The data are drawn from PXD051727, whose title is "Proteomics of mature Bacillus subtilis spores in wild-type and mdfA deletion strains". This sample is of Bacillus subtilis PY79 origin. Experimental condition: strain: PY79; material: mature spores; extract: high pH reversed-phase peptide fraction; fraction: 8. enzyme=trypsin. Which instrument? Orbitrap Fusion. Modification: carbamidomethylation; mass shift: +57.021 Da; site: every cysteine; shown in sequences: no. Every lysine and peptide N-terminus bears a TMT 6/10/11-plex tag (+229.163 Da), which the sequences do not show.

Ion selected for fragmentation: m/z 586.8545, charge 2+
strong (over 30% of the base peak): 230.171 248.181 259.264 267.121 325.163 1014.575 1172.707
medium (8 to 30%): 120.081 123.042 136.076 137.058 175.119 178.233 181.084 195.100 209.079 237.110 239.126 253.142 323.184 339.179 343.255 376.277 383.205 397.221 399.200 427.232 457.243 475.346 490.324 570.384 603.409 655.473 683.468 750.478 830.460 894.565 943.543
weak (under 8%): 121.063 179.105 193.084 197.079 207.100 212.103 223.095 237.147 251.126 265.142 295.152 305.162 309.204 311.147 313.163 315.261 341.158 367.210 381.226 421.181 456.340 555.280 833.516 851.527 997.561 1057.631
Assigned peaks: 175.119 is y1 +R, 830.460 is y6, 343.255 is b1 +L, 490.324 is b2 +F, 603.409 is b3 +L, 750.478 is b4 +F, 851.527 is b5 +T, 305.162 is y2-NH3, 833.516 is b5-H2O, 315.261 is a1, 1172.707 is precursor, 120.081 is immonium F, 230.171 is intact tag
Candidates:
  LFLFTFR	fairly confident
Mods: only the fixed ones
Taxon: Bacillus subtilis
Precursor neutral mass: 1171.694 Da
Residues the ladder does not order: none